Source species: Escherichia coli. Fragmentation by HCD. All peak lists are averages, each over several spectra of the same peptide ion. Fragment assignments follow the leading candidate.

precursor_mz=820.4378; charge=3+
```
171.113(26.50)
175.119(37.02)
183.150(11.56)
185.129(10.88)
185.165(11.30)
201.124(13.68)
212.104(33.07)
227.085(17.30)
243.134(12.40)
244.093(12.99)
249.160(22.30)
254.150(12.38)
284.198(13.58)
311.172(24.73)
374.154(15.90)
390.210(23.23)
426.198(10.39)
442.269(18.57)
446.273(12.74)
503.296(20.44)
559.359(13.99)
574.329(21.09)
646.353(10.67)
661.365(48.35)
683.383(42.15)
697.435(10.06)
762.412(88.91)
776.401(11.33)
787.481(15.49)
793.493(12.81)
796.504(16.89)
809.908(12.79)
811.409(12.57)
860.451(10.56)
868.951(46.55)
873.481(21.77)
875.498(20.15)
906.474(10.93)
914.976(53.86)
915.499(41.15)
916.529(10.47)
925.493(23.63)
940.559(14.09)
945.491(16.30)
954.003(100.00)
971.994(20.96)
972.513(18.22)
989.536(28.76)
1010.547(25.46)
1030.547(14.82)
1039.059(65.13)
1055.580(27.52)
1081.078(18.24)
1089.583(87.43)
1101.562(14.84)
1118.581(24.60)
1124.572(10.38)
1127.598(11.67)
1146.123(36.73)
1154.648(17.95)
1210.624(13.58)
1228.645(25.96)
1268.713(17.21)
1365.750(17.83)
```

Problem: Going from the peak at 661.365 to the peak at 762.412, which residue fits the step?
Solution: A gap of 101.047 fits threonine (T), residue mass 101.048.

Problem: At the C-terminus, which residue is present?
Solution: The residue is arginine (R).

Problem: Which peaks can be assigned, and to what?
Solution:
175.12,y1 +R
390.21,y3 +SQ
503.30,y4 +L
574.33,y5 +A
661.37,y6 +S
762.41,y7 +T
875.50,y8 +L
989.54,y9 +N
1118.58,y10 +E
1127.60,b10
1228.65,b11 +T
972.51,y9-NH3
1101.56,y10-NH3
1210.62,b11-H2O

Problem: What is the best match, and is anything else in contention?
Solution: DKIVQLVDTDTIENLTSALSQR
Certainty: 99%
Next best: none found